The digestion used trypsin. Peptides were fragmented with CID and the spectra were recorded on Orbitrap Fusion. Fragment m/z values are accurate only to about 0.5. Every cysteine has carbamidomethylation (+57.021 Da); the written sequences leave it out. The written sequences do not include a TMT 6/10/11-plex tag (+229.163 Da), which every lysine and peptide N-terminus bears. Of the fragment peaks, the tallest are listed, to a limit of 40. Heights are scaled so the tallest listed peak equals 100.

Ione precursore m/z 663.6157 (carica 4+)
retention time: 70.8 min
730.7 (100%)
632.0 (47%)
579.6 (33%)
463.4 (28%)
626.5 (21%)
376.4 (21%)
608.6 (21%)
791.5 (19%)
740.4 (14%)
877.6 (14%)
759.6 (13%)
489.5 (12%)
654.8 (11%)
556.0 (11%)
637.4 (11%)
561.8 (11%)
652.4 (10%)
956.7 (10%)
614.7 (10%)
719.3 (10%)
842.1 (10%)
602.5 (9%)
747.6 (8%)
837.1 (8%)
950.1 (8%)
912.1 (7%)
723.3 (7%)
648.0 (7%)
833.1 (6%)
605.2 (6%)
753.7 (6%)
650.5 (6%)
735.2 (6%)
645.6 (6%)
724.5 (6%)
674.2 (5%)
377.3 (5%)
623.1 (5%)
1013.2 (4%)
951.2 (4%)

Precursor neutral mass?
2650.434 Da, i.e. (m/z − 1.00728) × 4.

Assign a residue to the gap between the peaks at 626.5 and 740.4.
Measured gap 113.9 versus residue mass 114.0: a match to asparagine (N).

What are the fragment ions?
{"y(1) +K": 376.4, "y(2) +S": 463.4, "y(3) +Y": 626.5, "y(4) +N": 740.4, "y(18)++": 1013.2, "b(12)++": 735.2, "b(13)++ +L": 791.5, "b(14)++ +T": 842.1, "b(15)++ +A": 877.6, "b(17)++ +SA": 956.7, "b(14)-H2O++": 833.1, "b(16)-H2O++": 912.1, "y(1) isotope": 377.3}

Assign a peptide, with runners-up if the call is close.
LQRPLTPGSSDSLTASANYSK
ID confidence: 0.99
Close rivals: none found

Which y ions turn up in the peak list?
y1, y2, y3, y4 and y18.